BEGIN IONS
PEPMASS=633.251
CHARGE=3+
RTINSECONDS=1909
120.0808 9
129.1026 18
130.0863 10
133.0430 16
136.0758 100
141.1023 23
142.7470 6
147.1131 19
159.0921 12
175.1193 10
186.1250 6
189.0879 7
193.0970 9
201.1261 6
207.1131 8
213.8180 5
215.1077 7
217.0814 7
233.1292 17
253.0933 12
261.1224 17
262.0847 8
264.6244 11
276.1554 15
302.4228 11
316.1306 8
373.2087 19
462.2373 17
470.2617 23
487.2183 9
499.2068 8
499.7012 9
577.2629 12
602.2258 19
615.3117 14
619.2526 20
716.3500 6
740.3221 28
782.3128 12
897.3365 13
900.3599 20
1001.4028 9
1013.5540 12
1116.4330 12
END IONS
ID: (cam)-KESC(cam)GYDTC(cam)YDWEK (confidence 0.45); else K(cam)ESC(cam)GYDTC(cam)YDWEK (confidence 0.40)
Same sequence; the site is what is uncertain.
Species: Homo sapiens; Measured neutral mass: 1896.731 Da
Ion assignments (top candidate):
imm. Y	136.0758
y5	740.3221
y6	900.3599
b5	619.2526
b5-NH3	602.2258
y1	147.1131
y1-H2O	129.1026
y3	462.2373
imm. C(cam)	133.0430
y2	276.1554
b7	897.3365
y4	577.2629
b6	782.3128
y8	1116.4330
imm. W	159.0921
y1-NH3	130.0863
y7	1001.4028
b8²⁺	499.7012
int WE	316.1306
int TC(cam)	262.0847
int ES-CO	189.0879
int ES	217.0814
b1	186.1250

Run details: Species: Homo sapiens. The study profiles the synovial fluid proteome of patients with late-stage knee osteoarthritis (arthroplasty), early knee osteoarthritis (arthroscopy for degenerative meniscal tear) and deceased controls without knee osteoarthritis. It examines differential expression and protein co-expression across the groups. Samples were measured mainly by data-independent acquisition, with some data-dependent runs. Sample details: material: synovial fluid; clinical group: knee osteoarthritis. Protein digestion was performed with trypsin. How were the spectra acquired? On Q Exactive HF-X, using HCD.